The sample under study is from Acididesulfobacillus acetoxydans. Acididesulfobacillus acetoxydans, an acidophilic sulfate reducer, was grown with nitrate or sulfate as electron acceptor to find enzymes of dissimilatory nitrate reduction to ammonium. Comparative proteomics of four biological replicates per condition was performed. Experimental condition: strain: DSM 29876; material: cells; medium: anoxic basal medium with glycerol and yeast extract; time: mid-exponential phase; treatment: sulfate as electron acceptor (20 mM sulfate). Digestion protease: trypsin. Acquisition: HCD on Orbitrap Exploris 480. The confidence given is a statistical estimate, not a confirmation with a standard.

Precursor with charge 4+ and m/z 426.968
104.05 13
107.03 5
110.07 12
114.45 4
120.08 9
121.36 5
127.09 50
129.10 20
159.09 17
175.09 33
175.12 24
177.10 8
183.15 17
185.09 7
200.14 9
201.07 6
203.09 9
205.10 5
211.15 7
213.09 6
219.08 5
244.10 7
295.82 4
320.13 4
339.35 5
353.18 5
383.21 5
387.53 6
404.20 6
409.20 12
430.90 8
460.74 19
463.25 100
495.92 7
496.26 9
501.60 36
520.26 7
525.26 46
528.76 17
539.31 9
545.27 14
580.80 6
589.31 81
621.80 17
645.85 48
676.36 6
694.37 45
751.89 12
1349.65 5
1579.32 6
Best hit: AMDPLKELMERTDR
Assignment confidence: very high
Chemical formula: C70H121N21O24S2
Intensity explained: 65%
Bond coverage: 9 of 13
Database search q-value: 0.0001
Protein: Peptidase M29 aminopeptidase II (DEACI_1959, A0A8S0W925)
Neutral mass: 1703.843 Da
Residues whose order the peaks leave open: M9-D13
Annotated peaks: {"104.05": "M immonium", "175.09": "a2", "175.12": "y1", "183.15": "internal PL-CO", "185.09": "internal DP-CO", "203.09": "b2", "211.15": "internal PL", "213.09": "internal DP", "404.20": "y6 2+", "430.90": "y10 3+", "460.74": "y7 2+", "463.25": "y11 3+", "501.60": "y12 3+", "525.26": "y8 2+", "545.27": "y13 3+", "580.80": "y9-NH3 2+", "589.31": "y9 2+", "645.85": "y10 2+", "694.37": "y11 2+", "751.89": "y12 2+"}